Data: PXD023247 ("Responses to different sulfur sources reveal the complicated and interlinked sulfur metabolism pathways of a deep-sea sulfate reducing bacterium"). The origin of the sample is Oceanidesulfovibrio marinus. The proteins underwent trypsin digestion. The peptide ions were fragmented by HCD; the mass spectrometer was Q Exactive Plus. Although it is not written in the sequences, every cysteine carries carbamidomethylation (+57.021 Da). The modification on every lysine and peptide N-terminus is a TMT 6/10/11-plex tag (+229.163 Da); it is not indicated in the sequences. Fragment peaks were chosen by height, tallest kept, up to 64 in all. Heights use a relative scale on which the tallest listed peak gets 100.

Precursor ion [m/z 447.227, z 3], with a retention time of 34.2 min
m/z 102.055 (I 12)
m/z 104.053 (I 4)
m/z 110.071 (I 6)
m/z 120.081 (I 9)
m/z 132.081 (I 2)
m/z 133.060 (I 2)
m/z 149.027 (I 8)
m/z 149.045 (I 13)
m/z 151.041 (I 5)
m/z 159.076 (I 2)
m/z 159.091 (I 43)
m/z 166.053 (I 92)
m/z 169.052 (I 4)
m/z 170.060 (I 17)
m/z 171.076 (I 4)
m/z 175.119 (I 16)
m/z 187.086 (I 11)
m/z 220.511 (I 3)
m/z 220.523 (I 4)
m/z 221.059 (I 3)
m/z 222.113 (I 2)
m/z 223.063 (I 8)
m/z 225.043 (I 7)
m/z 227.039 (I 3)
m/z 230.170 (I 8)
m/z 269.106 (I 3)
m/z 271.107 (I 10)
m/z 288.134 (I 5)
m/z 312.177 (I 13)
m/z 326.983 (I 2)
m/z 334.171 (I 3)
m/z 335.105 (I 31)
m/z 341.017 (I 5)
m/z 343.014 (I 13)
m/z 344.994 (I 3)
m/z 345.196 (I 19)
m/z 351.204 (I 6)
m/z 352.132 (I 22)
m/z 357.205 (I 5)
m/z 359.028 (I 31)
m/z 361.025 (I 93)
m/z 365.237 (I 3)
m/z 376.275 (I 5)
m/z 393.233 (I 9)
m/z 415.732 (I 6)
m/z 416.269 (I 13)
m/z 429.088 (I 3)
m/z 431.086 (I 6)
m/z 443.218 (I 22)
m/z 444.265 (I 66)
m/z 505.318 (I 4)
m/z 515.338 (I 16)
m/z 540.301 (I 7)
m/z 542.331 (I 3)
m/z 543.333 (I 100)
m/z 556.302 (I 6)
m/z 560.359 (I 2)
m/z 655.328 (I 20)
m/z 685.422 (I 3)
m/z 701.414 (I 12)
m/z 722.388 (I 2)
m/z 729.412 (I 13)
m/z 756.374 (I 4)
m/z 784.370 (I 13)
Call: YFDELMHR (prob. 0.90)
Chemical formula: C58[13C]4H91N14[15N]O16S
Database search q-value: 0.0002
Residues whose order the peaks leave open: none
Fragment annotation:
- 102.055: E immonium
- 104.053: M immonium
- 110.071: H immonium
- 120.081: F immonium
- 175.119: y1+
- 222.113: y3++
- 230.170: whole tag
- 312.177: y2+
- 334.171: y5-H2O++
- 365.237: a1+
- 393.233: b1+
- 443.218: y3+
- 540.301: b2+
- 556.302: y4+
- 655.328: b3+
- 756.374: a4+
- 784.370: b4+